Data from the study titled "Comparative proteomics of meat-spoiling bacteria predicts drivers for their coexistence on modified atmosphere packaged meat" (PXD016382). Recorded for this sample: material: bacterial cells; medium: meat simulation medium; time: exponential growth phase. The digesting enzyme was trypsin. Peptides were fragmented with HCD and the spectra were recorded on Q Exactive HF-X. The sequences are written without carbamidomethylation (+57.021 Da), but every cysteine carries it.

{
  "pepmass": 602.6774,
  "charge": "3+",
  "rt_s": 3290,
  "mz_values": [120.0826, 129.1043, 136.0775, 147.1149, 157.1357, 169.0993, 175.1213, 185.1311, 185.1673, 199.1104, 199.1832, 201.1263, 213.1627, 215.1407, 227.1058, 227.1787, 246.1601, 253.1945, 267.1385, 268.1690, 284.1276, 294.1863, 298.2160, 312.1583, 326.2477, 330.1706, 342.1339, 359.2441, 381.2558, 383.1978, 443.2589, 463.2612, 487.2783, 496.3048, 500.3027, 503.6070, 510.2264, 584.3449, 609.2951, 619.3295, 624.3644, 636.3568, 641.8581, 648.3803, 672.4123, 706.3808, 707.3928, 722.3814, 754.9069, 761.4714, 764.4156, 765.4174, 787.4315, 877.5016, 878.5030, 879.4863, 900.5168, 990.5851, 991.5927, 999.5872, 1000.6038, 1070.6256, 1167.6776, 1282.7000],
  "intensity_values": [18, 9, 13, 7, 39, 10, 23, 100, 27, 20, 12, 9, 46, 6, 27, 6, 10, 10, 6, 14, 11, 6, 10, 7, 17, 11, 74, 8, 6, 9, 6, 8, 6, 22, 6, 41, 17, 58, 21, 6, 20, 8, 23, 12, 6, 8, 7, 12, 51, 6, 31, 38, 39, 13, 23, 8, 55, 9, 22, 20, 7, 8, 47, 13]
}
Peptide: IAIPEDPAVLYQHLAR
Match confidence: 0.99
PTMs: none | Molecular formula: C83H132N22O23 | Matched intensity: 71% | Bond coverage: 14 of 15 | Taxon: Carnobacterium divergens | Order taken from the database: I1-A2
Fragment matches: b2 (185.1311), int PED (342.1339), y10++ (584.3449), y7 (900.5168), y13++ (754.9069), y10 (1167.6776), int VL (213.1627), y13+++ (503.6070), a2 (157.1357), y6 (787.4315), int VL-CO (185.1673), int PE (227.1058), y11++ (641.8581), y1 (175.1213), y4 (496.3048), int PEDPAV (609.2951), int PE-CO (199.1104), y5 (624.3644), y8 (999.5872), int PEDPA (510.2264), int PAV (268.1690), immonium Y (136.0775), y11 (1282.7000), int DPA (284.1276), b3 (298.2160), y2 (246.1601), int PA (169.0993), int DPAV (383.1978), y9 (1070.6256), y3 (359.2441), y12++ (706.3808), int PAVL (381.2558)